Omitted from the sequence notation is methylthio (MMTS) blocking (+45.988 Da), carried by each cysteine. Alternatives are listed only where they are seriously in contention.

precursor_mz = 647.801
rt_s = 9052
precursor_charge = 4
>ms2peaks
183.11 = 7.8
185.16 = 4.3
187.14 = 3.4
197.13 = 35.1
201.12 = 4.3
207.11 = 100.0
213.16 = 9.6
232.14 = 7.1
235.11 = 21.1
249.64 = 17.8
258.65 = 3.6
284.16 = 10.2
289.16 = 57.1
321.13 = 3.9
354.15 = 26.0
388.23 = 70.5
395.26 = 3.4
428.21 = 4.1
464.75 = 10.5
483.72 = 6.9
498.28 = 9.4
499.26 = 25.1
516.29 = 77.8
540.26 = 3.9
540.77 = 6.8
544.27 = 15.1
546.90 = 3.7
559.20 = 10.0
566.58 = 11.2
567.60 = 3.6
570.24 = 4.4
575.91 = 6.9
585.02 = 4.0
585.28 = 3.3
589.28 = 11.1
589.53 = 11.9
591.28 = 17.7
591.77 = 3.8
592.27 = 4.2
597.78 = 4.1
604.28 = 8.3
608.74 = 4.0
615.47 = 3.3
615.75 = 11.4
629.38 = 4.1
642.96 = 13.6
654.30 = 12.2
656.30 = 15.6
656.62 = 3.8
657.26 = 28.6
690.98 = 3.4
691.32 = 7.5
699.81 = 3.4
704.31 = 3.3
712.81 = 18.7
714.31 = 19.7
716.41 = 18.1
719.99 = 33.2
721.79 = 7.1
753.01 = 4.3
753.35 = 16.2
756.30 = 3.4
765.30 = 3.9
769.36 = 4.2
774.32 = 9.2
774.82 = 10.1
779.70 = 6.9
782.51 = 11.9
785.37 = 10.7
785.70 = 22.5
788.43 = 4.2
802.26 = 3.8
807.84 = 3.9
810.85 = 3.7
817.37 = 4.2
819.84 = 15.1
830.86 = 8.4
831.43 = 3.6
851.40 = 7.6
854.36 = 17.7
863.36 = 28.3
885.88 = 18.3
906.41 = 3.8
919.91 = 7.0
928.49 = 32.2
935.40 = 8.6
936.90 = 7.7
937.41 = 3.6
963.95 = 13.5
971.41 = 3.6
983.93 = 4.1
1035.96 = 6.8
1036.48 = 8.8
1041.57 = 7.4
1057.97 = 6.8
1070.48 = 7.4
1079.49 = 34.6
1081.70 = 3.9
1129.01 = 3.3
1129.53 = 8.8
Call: AYPVSGSPEYLTEDLPDSIQVGGR + a calcium ion in place of two protons (+37.947 Da) (site open) - strong, 90%
Source protein: PHD finger protein 3 (PHF3, Q92576) | Neutral mass: 2587.175 Da
Matched peaks: 183.11 = int(SI-H2O); 197.13 = int(PV); 201.12 = int(SI); 207.11 = a2; 232.14 = y2; 235.11 = b2; 258.65 = y5²⁺; 284.16 = int(PVS); 289.16 = y3; 388.23 = y4; 428.21 = int(PVSGS); 464.75 = y9²⁺; 499.26 = y5-NH3; 516.29 = y5; 589.28 = y22⁴⁺; 589.53 = y22⁴⁺ isotope; 597.78 = y11²⁺; 629.38 = y6; 704.31 = y13-NH3²⁺; 712.81 = y13²⁺; 716.41 = y7; 769.36 = y14²⁺; 831.43 = y8; 906.41 = y16-H2O²⁺; 928.49 = y9; 963.95 = y17²⁺; 1035.96 = y19²⁺; 1041.57 = y10; 1070.48 = y20-H2O²⁺; 1079.49 = y20²⁺; 1129.01 = y21²⁺

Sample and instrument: Derived from Homo sapiens. The study identifies PHF3 as a reader of the phosphorylated RNA polymerase II C-terminal domain and a regulator of transcription and mRNA stability. This dataset maps the PHF3 interactome: FLAG-tagged PHF3 was transiently expressed in HEK293T cells and immunoprecipitated with anti-FLAG beads, with empty-vector immunoprecipitations as controls, across several independent experiments. The sample: strain: HEK293T; material: cells (anti-FLAG immunoprecipitate); time: 48 h after transfection. The digest was prepared with trypsin. These are HCD spectra acquired on Q Exactive.